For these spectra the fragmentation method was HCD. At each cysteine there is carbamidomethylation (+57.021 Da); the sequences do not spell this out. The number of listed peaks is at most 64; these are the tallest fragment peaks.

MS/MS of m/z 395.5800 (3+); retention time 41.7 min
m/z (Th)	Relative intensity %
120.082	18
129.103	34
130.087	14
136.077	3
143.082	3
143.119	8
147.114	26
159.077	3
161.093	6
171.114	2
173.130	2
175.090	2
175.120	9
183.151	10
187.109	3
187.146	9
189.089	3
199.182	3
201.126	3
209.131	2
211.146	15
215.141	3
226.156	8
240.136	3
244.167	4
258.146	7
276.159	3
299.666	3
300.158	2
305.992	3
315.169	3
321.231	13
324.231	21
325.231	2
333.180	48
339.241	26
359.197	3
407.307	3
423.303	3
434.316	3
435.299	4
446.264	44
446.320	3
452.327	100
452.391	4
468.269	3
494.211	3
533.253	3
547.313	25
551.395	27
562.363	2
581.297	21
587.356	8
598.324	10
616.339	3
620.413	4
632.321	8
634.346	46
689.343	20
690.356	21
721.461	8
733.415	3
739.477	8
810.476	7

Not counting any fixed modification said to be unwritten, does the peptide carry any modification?
No, nothing to report.

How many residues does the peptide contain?
Length: 11 residues.

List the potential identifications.
1) KPLLVSTLGEK, fairly confident

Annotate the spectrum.
y1 +K = 147.114, y2 +E = 276.159, y3 +G = 333.180, y4 +L = 446.264, y5 +T = 547.313, y6 +S = 634.346, y7 +V = 733.415, b2 +KP = 226.156, b3 +L = 339.241, b4 +L = 452.327, b5 +V = 551.395, b7 +ST = 739.477, y1-H2O = 129.103, y1-NH3 = 130.087, y2-H2O = 258.146, y3-H2O = 315.169, y6-H2O = 616.339, b2-NH3 = 209.131, b3-H2O = 321.231, b4-H2O = 434.316, b4-NH3 = 435.299, b6-H2O = 620.413, b7-H2O = 721.461, int(LG-CO) = 143.119, int(ST-CO) = 161.093, int(LG) = 171.114, int(PL-CO) = 183.151, int(VS) = 187.109, int(TL-CO) = 187.146, int(ST) = 189.089, int(PL) = 211.146, int(TL) = 215.141, int(LGE) = 300.158, int(PLL) = 324.231, int(STLG) = 359.197

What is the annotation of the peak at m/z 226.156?
At m/z 226.156: b2, corresponding to the first 2 residues (KP), charge 1+.

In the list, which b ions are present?
b2, b3, b4, b5 and b7.

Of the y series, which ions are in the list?
y1, y2, y3, y4, y5, y6 and y7.